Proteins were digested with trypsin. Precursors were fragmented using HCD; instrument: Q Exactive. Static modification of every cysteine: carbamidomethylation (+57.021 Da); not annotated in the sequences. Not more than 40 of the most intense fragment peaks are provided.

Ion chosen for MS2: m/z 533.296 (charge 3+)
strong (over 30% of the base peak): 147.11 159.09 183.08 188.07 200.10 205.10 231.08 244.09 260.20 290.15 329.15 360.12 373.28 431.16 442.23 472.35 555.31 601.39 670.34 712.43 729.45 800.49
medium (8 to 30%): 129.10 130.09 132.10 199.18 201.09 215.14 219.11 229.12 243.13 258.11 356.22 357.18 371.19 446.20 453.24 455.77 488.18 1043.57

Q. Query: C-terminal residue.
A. Lysine, symbol K.

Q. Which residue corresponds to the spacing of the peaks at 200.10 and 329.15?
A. The peaks are 129.05 apart, matching glutamate (E) with residue mass 129.04.

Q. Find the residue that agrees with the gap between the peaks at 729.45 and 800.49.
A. The residue matching the gap of 71.04 is alanine (A), residue mass 71.04.

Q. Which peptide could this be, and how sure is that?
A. AQELLDQAQEVLLK (99%)

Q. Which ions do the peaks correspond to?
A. 729.45 -> y6; 200.10 -> b2; 442.23 -> b4; 800.49 -> y7; 329.15 -> b3; 601.39 -> y5; 712.43 -> y6-NH3; 373.28 -> y3; 147.11 -> y1; 555.31 -> b5; 260.20 -> y2; 183.08 -> b2-NH3; 244.09 -> int(DQ); 670.34 -> b6; 472.35 -> y4; 215.14 -> int(EL-CO); 357.18 -> int(LDQ); 129.10 -> y1-H2O; 229.12 -> int(LD); 356.22 -> y6-H2O++; 243.13 -> int(EL); 130.09 -> y1-NH3; 1043.57 -> y9; 258.11 -> int(QE); 371.19 -> int(QEL); 455.77 -> y8-H2O++

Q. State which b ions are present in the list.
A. b2, b3, b4, b5 and b6.

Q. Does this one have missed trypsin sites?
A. None were missed.